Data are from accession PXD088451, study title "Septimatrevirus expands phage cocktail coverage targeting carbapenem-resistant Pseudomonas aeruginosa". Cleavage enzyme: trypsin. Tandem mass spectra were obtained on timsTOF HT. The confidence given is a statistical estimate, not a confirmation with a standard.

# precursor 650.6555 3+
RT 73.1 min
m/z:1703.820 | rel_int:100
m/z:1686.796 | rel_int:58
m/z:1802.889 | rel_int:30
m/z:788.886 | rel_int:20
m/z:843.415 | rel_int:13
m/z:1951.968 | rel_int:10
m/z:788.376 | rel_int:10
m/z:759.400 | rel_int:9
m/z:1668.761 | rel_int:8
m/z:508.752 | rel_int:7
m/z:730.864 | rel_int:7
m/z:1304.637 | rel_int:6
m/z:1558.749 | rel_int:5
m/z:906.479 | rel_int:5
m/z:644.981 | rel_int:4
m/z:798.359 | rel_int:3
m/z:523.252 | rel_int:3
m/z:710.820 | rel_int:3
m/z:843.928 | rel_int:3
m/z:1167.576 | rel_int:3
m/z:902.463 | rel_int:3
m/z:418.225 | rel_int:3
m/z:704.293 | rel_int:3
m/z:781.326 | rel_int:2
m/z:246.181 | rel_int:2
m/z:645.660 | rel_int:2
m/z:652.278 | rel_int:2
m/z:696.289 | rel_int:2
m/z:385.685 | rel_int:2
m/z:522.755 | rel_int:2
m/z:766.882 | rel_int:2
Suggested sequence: FVQDGVHNFFNNLGDVK
Reliability: fairly confident
Lower-ranked matches: FVQDGVHNFFNNIGDVK (doubtful)
Elemental formula: C89H128N24O26
Monoisotopic mass: 1948.9432 Da
Precursor error: +0.8 ppm
Matched intensity: 78%
Bond coverage: 10 of 16
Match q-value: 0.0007
Precursor neutral mass: 1948.945 Da
Stretches of unproven order: G5-V6, N8-F9, N11-L13, G14-D15, V16-K17
What each peak is for the leading candidate: [(246.18, "y2"), (418.23, "y4"), (522.76, "b9++"), (644.98, "p-NH3+++"), (730.86, "y13++"), (759.40, "y7"), (766.88, "b13++"), (788.38, "y14++"), (843.42, "y15-H2O++"), (906.48, "y8"), (1167.58, "y10"), (1304.64, "y11"), (1558.75, "y14-NH3"), (1686.80, "b15-H2O"), (1703.82, "y15"), (1802.89, "y16")]